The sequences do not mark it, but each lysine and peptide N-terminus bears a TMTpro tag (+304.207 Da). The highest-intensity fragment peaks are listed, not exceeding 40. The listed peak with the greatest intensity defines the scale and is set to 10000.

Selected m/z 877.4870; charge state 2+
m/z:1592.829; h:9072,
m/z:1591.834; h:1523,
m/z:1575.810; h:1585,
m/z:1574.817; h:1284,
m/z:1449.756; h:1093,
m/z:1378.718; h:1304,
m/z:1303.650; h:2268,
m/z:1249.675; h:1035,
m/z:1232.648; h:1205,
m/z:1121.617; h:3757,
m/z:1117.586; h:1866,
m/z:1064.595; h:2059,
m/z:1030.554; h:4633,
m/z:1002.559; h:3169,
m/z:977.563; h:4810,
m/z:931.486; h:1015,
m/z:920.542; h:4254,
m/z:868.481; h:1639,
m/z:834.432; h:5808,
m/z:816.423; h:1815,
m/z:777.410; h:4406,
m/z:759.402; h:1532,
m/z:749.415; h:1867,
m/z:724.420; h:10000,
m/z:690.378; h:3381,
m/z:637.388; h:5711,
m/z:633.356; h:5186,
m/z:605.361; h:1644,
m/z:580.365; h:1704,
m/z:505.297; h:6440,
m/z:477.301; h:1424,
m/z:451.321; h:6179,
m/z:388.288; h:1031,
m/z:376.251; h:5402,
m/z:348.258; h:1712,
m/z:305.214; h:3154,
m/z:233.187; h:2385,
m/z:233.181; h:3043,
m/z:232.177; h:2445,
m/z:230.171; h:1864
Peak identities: y1 at 451.321 | y2 at 580.365 | y3 at 637.388 | y4 at 724.420 | y6 at 920.542 | y7 at 977.563 | y8 at 1064.595 | y9 at 1121.617 | y10 at 1249.675 | y11 at 1378.718 | b1 at 376.251 | b2 at 505.297 | b3 at 633.356 | b4 at 690.378 | b5 at 777.410 | b6 at 834.432 | b7 at 931.486 | b8 at 1030.554 | b9 at 1117.586 | b11 at 1303.650 | y10-17 at 1232.648 | b5-18 at 759.402 | b6-18 at 816.423 | a1 at 348.258 | a2 at 477.301 | a3 at 605.361 | a5 at 749.415 | a8 at 1002.559 | precursor-18^2+ at 868.481 | intact tag at 305.214
What it could be: {"AEQGSGPVSGEK": "near certain"}
Modified residues: only the fixed ones
Molecular formula: C62[13C]14H126N16[15N]4O26
Calculated mass: 1752.9503 Da
Share of listed intensity explained: 80%
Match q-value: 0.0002
From protein: Collagen alpha-3(VI) chain (Col6a3, E9PWQ3)
Position in protein: 1014-1025
Precursor neutral mass: 1752.959 Da

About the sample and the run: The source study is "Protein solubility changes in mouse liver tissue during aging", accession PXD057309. The sample originates from Mus musculus. Experimental condition: run type: fraction series; material: liver; fraction: 22. Digestion was done with trypsin. MS/MS on Orbitrap Exploris 480, fragmentation by HCD.